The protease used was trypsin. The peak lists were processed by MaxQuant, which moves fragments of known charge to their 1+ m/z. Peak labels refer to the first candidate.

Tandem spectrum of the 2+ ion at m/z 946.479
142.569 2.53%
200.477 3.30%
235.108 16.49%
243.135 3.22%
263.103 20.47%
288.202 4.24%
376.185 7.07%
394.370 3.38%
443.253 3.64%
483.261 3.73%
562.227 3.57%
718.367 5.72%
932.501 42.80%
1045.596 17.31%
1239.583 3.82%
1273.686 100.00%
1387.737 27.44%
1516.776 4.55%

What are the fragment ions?
mz,ion
235.108,a2
243.135,int(IE)
263.103,b2
288.202,y2
376.185,b3
718.367,y6
932.501,y8
1045.596,y9
1273.686,y11
1387.737,y12
1516.776,y13

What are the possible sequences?
DFIENPMITITAEEIR (prob. 99%)

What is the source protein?
Pyridoxal kinase (LOC113499034, A0A7E5W3S8, Trichoplusia ni), residues 282 to 297.

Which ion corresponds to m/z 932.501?
The m/z 932.501 peak is y8, meaning the last 8 residues (TITAEEIR), charge 1+.

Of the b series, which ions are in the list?
b2 and b3.